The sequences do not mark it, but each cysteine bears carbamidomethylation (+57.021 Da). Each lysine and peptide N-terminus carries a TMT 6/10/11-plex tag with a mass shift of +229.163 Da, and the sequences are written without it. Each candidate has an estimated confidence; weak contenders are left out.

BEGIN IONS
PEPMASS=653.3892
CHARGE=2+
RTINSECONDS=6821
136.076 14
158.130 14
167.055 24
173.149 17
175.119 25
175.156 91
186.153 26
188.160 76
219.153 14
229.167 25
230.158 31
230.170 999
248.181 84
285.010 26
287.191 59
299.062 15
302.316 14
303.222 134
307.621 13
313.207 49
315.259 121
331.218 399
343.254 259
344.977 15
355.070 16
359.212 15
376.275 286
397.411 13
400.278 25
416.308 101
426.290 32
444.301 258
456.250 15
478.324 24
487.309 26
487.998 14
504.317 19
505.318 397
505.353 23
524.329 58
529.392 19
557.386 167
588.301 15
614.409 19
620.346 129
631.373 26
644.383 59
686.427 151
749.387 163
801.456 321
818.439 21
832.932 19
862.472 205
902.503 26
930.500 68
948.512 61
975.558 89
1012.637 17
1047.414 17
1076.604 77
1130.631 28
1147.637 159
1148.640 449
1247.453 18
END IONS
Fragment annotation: 376.275 is y1, 505.318 is y2, 620.346 is y3, 749.387 is y4, 862.472 is y5, 975.558 is y6, 331.218 is b1, 444.301 is b2, 557.386 is b3, 686.427 is b4, 801.456 is b5, 930.500 is b6, 487.309 is y2-H2O, 426.290 is b2-H2O, 303.222 is a1, 416.308 is a2, 529.392 is a3, 902.503 is a6, 644.383 is parent-H2O++, 230.170 is cleaved tag
Suggested sequence: TILEDEK (confident, 99%)
Modified residues: only the fixed ones; Cleavages seen: 6 of 6; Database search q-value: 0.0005; From protein: Low-density lipoprotein receptor (LDLR, P01130); Residues the ladder does not order: none

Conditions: Taxon: Homo sapiens. Sample details: material: lung tissue; clinical group: never-smoker lung adenocarcinoma without EGFR or ALK alteration; extract: tryptic peptides, high-pH reversed-phase fraction, global proteome; fraction: 6. The peptides result from digestion with trypsin. The measurements used Q Exactive as the mass spectrometer and HCD for fragmentation.